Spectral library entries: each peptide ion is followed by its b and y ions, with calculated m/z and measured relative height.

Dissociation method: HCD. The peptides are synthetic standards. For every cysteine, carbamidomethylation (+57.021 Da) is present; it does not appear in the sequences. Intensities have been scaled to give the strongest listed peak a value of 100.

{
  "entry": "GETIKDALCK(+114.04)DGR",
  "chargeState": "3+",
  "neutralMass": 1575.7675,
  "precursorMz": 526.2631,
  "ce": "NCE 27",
  "ions": [[175.119, 6, "y1"], [187.071, 31, "b2"], [232.140, 21, "y2"], [288.119, 13, "b3"], [295.156, 5, "y4^2"], [347.167, 30, "y3"], [375.172, 30, "y5^2"], [401.203, 3, "b4"], [431.714, 9, "y6^2"], [467.232, 9, "y7^2"], [529.298, 3, "b5"], [588.793, 40, "y9^2"], [589.305, 62, "y4"], [644.325, 11, "b6"], [645.335, 32, "y10^2"], [673.324, 7, "b11^2"], [695.859, 100, "y11^2"], [715.362, 32, "b7"], [749.336, 49, "y5"], [828.446, 20, "b8"], [862.420, 4, "y6"], [933.457, 4, "y7"], [988.477, 4, "b9"], [1048.484, 10, "y8"]]
}

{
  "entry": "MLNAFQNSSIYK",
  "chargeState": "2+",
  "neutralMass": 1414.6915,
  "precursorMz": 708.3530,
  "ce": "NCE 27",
  "ions": [[147.113, 12, "y1"], [245.132, 53, "b2"], [310.176, 30, "y2"], [359.175, 54, "b3"], [420.217, 1, "y7^2"], [423.260, 6, "y3"], [430.212, 27, "b4"], [493.751, 9, "y8^2"], [510.292, 10, "y4"], [529.269, 2, "y9^2"], [577.280, 8, "b5"], [586.291, 12, "y10^2"], [597.324, 14, "y5"], [642.833, 10, "y11^2"], [705.339, 3, "b6"], [711.367, 37, "y6"], [819.382, 1, "b7"], [839.426, 62, "y7"], [906.414, 1, "b8"], [986.494, 100, "y8"], [1057.531, 53, "y9"], [1106.530, 1, "b10"], [1171.574, 93, "y10"], [1284.658, 8, "y11"]]
}

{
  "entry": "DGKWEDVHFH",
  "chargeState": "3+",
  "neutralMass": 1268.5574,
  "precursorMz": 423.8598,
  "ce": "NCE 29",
  "ions": [[156.077, 43, "y1"], [220.606, 52, "y3^2"], [270.140, 100, "y4^2"], [301.151, 4, "b3"], [303.145, 42, "y2"], [327.653, 4, "y5^2"], [392.175, 3, "y6^2"], [440.204, 37, "y3"], [485.214, 24, "y7^2"], [487.230, 11, "b4"], [539.273, 4, "y4"], [549.262, 11, "y8^2"], [577.773, 3, "y9^2"], [616.273, 20, "b5"], [654.299, 16, "y5"], [731.299, 36, "b6"], [783.342, 6, "y6"], [830.368, 4, "b7"], [969.421, 4, "y7"]]
}

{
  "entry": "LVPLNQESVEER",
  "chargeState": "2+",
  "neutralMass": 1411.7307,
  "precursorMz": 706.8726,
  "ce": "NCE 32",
  "ions": [[175.119, 11, "y1"], [213.160, 10, "b2"], [304.162, 15, "y2"], [433.204, 8, "y3"], [495.728, 3, "y8^2"], [532.273, 4, "y4"], [552.270, 2, "y9^2"], [600.796, 100, "y10^2"], [619.305, 24, "y5"], [650.331, 2, "y11^2"], [748.347, 21, "y6"], [876.406, 21, "y7"], [990.449, 78, "y8"], [1103.533, 23, "y9"], [1200.585, 52, "y10"]]
}

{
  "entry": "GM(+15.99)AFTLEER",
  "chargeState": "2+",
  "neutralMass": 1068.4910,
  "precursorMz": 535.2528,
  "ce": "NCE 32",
  "ions": [[175.119, 11, "y1"], [205.064, 58, "b2"], [276.101, 33, "b3"], [304.162, 17, "y2"], [423.170, 2, "b4"], [433.204, 14, "y3"], [506.742, 2, "y8^2"], [546.288, 22, "y4"], [647.336, 59, "y5"], [794.404, 53, "y6"], [865.441, 100, "y7"]]
}

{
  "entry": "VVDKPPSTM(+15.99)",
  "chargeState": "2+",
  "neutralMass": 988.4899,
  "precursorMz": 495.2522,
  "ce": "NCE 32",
  "ions": [[166.053, 17, "y1"], [199.144, 20, "b2"], [267.101, 6, "y2"], [314.171, 3, "b3"], [451.186, 7, "y4"], [548.238, 100, "y5"], [676.333, 11, "y6"], [723.404, 2, "b7"], [791.360, 79, "y7"], [824.451, 2, "b8"], [890.429, 22, "y8"]]
}

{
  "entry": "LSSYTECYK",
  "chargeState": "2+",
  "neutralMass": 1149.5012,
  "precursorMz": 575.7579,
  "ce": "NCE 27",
  "ions": [[147.113, 8, "y1"], [201.123, 47, "b2"], [288.155, 3, "b3"], [310.176, 5, "y2"], [432.184, 4, "y6^2"], [470.207, 13, "y3"], [475.700, 2, "y7^2"], [519.216, 2, "y8^2"], [599.249, 15, "y4"], [700.297, 52, "y5"], [863.360, 29, "y6"], [950.392, 100, "y7"], [1037.424, 64, "y8"]]
}

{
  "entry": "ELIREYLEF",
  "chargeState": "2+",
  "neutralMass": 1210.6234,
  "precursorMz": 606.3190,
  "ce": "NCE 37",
  "ions": [[166.086, 100, "y1"], [243.134, 17, "b2"], [295.129, 3, "y2"], [356.218, 2, "b3"], [512.319, 14, "b4"], [641.362, 28, "b5"], [804.425, 68, "b6"], [856.420, 8, "y6"], [917.509, 50, "b7"], [969.504, 16, "y7"], [1046.552, 40, "b8"]]
}

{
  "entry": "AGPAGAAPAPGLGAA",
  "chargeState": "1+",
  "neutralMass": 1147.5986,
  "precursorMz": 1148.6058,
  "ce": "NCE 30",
  "ions": [[226.119, 4, "b3"], [297.156, 7, "b4"], [354.177, 8, "b5"], [425.214, 20, "b6"], [485.272, 100, "y6"], [496.251, 28, "b7"], [556.309, 3, "y7"], [593.304, 9, "b8"], [653.362, 56, "y8"], [664.341, 23, "b9"], [724.399, 12, "y9"], [852.457, 2, "y11"], [931.500, 10, "b12"], [1020.547, 4, "y13"], [1059.558, 3, "b14"]]
}

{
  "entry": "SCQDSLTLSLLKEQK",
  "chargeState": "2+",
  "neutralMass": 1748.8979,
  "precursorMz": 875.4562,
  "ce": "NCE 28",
  "ions": [[147.113, 15, "y1"], [248.070, 63, "b2"], [275.171, 22, "y2"], [376.129, 16, "b3"], [404.214, 27, "y3"], [491.155, 38, "b4"], [532.309, 55, "y4"], [578.188, 19, "b5"], [630.382, 9, "y11^2"], [645.393, 39, "y5"], [687.896, 3, "y12^2"], [691.272, 17, "b6"], [751.925, 38, "y13^2"], [758.477, 32, "y6"], [792.319, 11, "b7"], [802.403, 4, "b14^2"], [831.940, 22, "y14^2"], [845.509, 85, "y7"], [905.403, 12, "b8"], [958.593, 52, "y8"], [992.435, 4, "b9"], [1059.641, 100, "y9"], [1172.725, 32, "y10"], [1218.604, 4, "b11"], [1259.757, 46, "y11"], [1374.784, 36, "y12"], [1475.741, 14, "b13"], [1502.842, 17, "y13"]]
}

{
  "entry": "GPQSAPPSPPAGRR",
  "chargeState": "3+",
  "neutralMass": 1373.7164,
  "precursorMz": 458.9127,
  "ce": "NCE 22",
  "ions": [[155.081, 5, "b2"], [283.140, 4, "b3"], [327.196, 3, "y6^2"], [370.172, 3, "b4"], [419.238, 4, "y8^2"], [441.209, 10, "b5"], [467.764, 100, "y9^2"], [503.283, 19, "y10^2"], [546.799, 52, "y11^2"], [610.828, 18, "y12^2"]]
}

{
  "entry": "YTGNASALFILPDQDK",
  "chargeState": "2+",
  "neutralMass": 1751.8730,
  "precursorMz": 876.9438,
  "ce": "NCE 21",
  "ions": [[147.113, 2, "y1"], [262.140, 3, "y2"], [265.118, 9, "b2"], [322.140, 1, "b3"], [390.198, 5, "y3"], [436.183, 8, "b4"], [505.225, 2, "y4"], [507.220, 14, "b5"], [594.252, 5, "b6"], [602.278, 100, "y5"], [665.289, 7, "b7"], [715.362, 64, "y6"], [744.888, 4, "y14^2"], [778.373, 12, "b8"], [795.412, 2, "y15^2"], [828.446, 27, "y7"], [925.441, 8, "b9"], [975.515, 45, "y8"], [1038.526, 21, "b10"], [1088.599, 25, "y9"], [1151.609, 26, "b11"], [1159.636, 17, "y10"], [1246.668, 29, "y11"], [1317.705, 7, "y12"], [1363.689, 1, "b13"], [1431.748, 3, "y13"], [1488.769, 7, "y14"]]
}